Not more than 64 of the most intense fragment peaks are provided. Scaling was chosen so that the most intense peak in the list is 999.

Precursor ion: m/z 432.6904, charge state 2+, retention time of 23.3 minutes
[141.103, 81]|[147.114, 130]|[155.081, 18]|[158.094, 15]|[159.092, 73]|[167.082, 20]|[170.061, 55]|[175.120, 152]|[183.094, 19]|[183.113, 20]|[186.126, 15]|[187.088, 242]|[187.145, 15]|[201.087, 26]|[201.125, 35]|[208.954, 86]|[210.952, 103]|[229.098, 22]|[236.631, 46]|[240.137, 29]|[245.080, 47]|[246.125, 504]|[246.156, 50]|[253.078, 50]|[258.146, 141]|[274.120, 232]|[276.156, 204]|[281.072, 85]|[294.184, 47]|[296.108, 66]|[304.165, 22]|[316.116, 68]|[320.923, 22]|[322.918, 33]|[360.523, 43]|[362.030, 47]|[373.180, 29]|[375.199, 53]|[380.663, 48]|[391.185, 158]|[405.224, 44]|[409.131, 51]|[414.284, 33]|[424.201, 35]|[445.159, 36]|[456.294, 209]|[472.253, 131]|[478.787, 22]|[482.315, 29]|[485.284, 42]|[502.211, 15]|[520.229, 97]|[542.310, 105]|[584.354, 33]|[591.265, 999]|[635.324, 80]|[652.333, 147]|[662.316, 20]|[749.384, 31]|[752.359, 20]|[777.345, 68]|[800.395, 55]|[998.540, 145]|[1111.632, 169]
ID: SWAEDEK - very strong, 99%
Molecular formula: C37H53N9O15 | Error: +0.2 ppm | Intensity explained: 49% | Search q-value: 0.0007 | Species: Homo sapiens
Matched peaks:
[141.103, 81] "none"|[147.114, 130] "y1"|[155.081, 18] "none"|[158.094, 15] "none"|[159.092, 73] "immonium W"|[167.082, 20] "none"|[170.061, 55] "none"|[175.120, 152] "none"|[183.094, 19] "none"|[183.113, 20] "none"|[186.126, 15] "none"|[187.088, 242] "none"|[187.145, 15] "none"|[201.087, 26] "int AE"|[201.125, 35] "none"|[208.954, 86] "none"|[210.952, 103] "none"|[229.098, 22] "none"|[236.631, 46] "none"|[240.137, 29] "none"|[245.080, 47] "int ED"|[246.125, 504] "a2"|[246.156, 50] "none"|[253.078, 50] "none"|[258.146, 141] "y2-H2O"|[274.120, 232] "b2"|[276.156, 204] "y2"|[281.072, 85] "none"|[294.184, 47] "none"|[296.108, 66] "none"|[304.165, 22] "none"|[316.116, 68] "int AED"|[320.923, 22] "none"|[322.918, 33] "none"|[360.523, 43] "none"|[362.030, 47] "none"|[373.180, 29] "none"|[375.199, 53] "none"|[380.663, 48] "y6-NH3(2+)"|[391.185, 158] "y3"|[405.224, 44] "none"|[409.131, 51] "none"|[414.284, 33] "none"|[424.201, 35] "none"|[445.159, 36] "int AEDE"|[456.294, 209] "none"|[472.253, 131] "none"|[478.787, 22] "none"|[482.315, 29] "none"|[485.284, 42] "none"|[502.211, 15] "none"|[520.229, 97] "y4"|[542.310, 105] "none"|[584.354, 33] "none"|[591.265, 999] "y5"|[635.324, 80] "none"|[652.333, 147] "none"|[662.316, 20] "none"|[749.384, 31] "none"|[752.359, 20] "none"|[777.345, 68] "y6"|[800.395, 55] "none"|[998.540, 145] "none"|[1111.632, 169] "none"

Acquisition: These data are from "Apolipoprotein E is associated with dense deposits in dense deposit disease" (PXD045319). The sample analysed here came from Homo sapiens. Experimental condition: material: laser-microdissected glomeruli (FFPE kidney biopsy); clinical group: C3 glomerulonephritis. The digesting enzyme was trypsin.